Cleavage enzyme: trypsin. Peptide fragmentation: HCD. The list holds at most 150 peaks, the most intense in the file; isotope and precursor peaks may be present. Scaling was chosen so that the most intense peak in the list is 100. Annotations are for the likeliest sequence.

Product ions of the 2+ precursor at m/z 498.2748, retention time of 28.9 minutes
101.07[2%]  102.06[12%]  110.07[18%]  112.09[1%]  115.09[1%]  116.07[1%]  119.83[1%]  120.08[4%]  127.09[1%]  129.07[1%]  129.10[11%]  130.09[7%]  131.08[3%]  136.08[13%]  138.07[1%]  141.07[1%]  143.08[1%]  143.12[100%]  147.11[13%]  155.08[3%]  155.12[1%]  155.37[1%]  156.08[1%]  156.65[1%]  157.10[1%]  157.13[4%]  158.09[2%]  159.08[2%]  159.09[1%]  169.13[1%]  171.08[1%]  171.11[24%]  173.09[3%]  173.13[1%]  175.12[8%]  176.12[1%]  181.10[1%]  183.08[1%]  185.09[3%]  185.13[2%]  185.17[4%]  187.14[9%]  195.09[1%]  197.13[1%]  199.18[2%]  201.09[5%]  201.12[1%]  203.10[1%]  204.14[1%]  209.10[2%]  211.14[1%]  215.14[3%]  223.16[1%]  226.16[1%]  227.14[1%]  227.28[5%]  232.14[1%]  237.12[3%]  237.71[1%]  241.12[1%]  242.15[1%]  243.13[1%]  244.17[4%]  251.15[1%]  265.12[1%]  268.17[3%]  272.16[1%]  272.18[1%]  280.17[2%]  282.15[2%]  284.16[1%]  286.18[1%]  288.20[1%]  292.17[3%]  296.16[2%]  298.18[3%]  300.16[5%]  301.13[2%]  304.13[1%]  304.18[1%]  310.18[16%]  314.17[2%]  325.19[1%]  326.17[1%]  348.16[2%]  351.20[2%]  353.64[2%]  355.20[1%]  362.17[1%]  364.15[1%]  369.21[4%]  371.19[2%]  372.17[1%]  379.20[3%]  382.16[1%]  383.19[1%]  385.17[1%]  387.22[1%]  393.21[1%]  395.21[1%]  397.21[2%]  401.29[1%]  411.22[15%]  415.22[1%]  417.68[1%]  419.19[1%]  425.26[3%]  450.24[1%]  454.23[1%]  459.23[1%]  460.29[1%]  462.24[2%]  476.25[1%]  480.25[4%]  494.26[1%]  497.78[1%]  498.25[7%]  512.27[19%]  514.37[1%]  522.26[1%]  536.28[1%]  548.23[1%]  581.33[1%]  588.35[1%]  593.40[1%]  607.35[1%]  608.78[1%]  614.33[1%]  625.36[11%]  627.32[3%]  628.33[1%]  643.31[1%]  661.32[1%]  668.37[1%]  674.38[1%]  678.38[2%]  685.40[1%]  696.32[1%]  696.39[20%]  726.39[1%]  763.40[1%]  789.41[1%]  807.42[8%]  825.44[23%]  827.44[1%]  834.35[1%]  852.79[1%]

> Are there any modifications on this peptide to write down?
None to report.

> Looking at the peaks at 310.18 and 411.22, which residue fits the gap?
The spacing comes out at 101.04. That corresponds to threonine (T), residue mass 101.05.

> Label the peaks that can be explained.
mz,ion
102.06,imm E
129.10,y1-H2O
130.09,y1-NH3
136.08,imm Y
143.12,a2
147.11,y1
157.13,int. AL-CO
171.11,b2
173.09,int. EA-CO
183.08,int. EA-H2O
185.09,int. TT-H2O
185.13,int. AL
187.14,int. LT-CO
197.13,int. LT-H2O
201.09,int. EA
203.10,int. TT
215.14,int. LT
237.12,int. TY-CO
243.13,int. LE
265.12,int. TY
268.17,int. ALT-H2O
272.16,a3
282.15,b3-H2O
286.18,int. ALT
292.17,y2-H2O
296.16,int. LEA-H2O
300.16,b3
304.18,y5-H2O^2
310.18,y2
314.17,int. LEA
371.19,b4
387.22,int. ALTT
393.21,y3-H2O
411.22,y3
415.22,int. EALT
494.26,y4-H2O
512.27,y4
607.35,y5-H2O
625.36,y5
668.37,b7-H2O
678.38,y6-H2O
696.39,y6
807.42,y7-H2O
825.44,y7

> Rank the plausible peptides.
  GLEALTTYK: 99%

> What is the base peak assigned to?
That peak, m/z 143.12, is a2: the first 2 residues (GL), charge 1+, minus CO.